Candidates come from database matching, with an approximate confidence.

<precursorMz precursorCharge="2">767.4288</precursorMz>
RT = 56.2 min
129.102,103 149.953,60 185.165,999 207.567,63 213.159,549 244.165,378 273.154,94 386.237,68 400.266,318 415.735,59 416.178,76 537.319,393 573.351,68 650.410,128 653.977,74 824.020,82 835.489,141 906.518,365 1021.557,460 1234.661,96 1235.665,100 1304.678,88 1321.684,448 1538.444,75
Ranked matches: {"VLSGGVDANALHRPK": "99%"}
Chemical formula: C66H112N22O20
Monoisotopic mass: 1532.8423 Da
Precursor error: +0.5 ppm
Bonds covered: 9 of 14
Protein: Transcription termination factor Rho (rho, P56466)
Protein's organism: Helicobacter pylori
Ions assigned:
185.165: a2
213.159: b2
1021.557: y9
1321.684: y13
537.319: y4
244.165: y2
906.518: y8
400.266: y3
835.489: y7
650.410: y5
129.102: y1-H2O
1235.665: y12 M+1
1234.661: y12
1304.678: y13-NH3

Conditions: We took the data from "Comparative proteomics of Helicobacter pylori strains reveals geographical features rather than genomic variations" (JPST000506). Sample details: organism: Helicobacter pylori. Proteolysis: trypsin.